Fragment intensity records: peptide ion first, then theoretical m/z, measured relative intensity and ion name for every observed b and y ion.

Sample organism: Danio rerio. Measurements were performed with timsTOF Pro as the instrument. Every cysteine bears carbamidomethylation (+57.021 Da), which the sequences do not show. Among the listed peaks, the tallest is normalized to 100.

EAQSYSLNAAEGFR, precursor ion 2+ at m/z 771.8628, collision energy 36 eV
322.187 19 y2
329.146 23 b3
379.209 36 y3
416.178 22 b4
508.251 81 y4
579.241 45 b5
579.289 67 y5
650.326 52 y6
666.273 25 b6
764.369 36 y7
779.357 34 b7
877.453 35 y8
964.437 9 b9
964.485 100 y9
1127.548 35 y10
1164.517 20 b11
1214.580 22 y11
1413.676 17 y13

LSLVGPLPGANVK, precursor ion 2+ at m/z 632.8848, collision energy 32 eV
314.207 15 b3
360.224 34 y3
413.276 8 b4
431.261 11 y4
470.297 15 b5
488.283 30 y5
585.336 100 y6
680.434 10 b7
698.420 17 y7
795.472 26 y8
834.508 24 b9
852.494 29 y9
951.562 10 y10
1064.646 10 y11
1151.678 17 y12

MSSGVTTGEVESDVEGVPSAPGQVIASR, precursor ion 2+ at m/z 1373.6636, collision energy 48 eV
262.151 50 y2
333.188 75 y3
446.272 43 y4
462.202 20 b5
545.341 28 y5
563.249 27 b6
664.297 42 b7
673.399 7 y6
721.319 19 b8
730.421 23 y7
827.473 100 y8
850.361 20 b9
898.510 22 y9
949.430 18 b10
985.543 19 y10
1078.472 20 b11
1082.595 67 y11
1165.504 19 b12
1181.664 19 y12
1238.685 26 y13
1280.531 25 b13
1367.728 17 y14
1379.599 25 b14
1508.642 16 b15
1664.732 17 b17

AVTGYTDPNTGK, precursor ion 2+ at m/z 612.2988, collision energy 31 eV
272.160 23 b3
305.182 23 y3
329.182 38 b4
419.225 41 y4
492.245 13 b5
516.278 100 y5
631.305 63 y6
708.320 9 b7
732.352 76 y7
895.416 37 y8
919.416 26 b9
952.437 44 y9
1053.485 47 y10

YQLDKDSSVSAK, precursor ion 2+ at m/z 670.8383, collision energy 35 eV
218.150 3 y2
292.129 26 b2
305.182 42 y3
404.250 20 y4
405.213 22 b3
491.282 21 y5
520.240 12 b4
578.314 42 y6
648.335 8 b5
693.341 60 y7
763.362 24 b6
821.436 49 y8
850.394 2 b7
936.463 88 y9
937.426 20 b8
1036.495 16 b9
1049.547 100 y10
1123.527 8 b10
1177.606 14 y11
1194.564 7 b11

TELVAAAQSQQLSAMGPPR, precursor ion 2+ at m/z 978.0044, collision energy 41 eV
272.172 6 y2
344.182 29 b3
369.224 52 y3
426.246 100 y4
443.250 27 b4
514.287 52 b5
557.286 61 y5
585.324 41 b6
628.324 34 y6
656.361 27 b7
715.356 32 y7
784.420 27 b8
828.440 34 y8
871.452 29 b9
956.498 24 y9
999.511 12 b10
1084.557 16 y10
1127.569 19 b11
1171.589 6 y11
1299.647 12 y12
1370.685 36 y13
1398.722 14 b14

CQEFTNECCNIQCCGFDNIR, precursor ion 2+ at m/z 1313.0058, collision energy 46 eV
289.096 75 b2
402.246 74 y3
418.139 100 b3
517.273 34 y4
565.208 77 b4
664.341 29 y5
666.255 28 b5
721.363 66 y6
780.298 28 b6
881.393 40 y7
909.341 52 b7
1041.424 26 y8
1069.371 29 b8
1169.483 12 y9
1343.445 28 b10
1456.529 34 b11

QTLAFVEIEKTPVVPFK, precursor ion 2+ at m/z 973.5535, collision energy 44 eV
294.181 33 y2
343.198 16 b3
391.234 100 y3
414.235 93 b4
490.302 34 y4
561.303 80 b5
589.371 8 y5
660.372 42 b6
686.424 46 y6
787.471 45 y7
789.414 39 b7
902.498 36 b8
915.566 8 y8
1031.541 31 b9
1044.609 8 y9
1157.693 20 y10
1159.636 10 b10
1260.683 36 b11
1286.735 36 y11
1385.804 16 y12
1532.872 7 y13
1555.873 7 b14
1603.909 15 y14

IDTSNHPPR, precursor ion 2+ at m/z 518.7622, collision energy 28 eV
229.118 16 b2
272.172 19 y2
330.166 8 b3
369.224 100 y3
506.283 31 y4
531.241 4 b5
620.326 14 y5
668.300 18 b6
707.358 26 y6
765.353 12 b7
808.406 29 y7
923.433 15 y8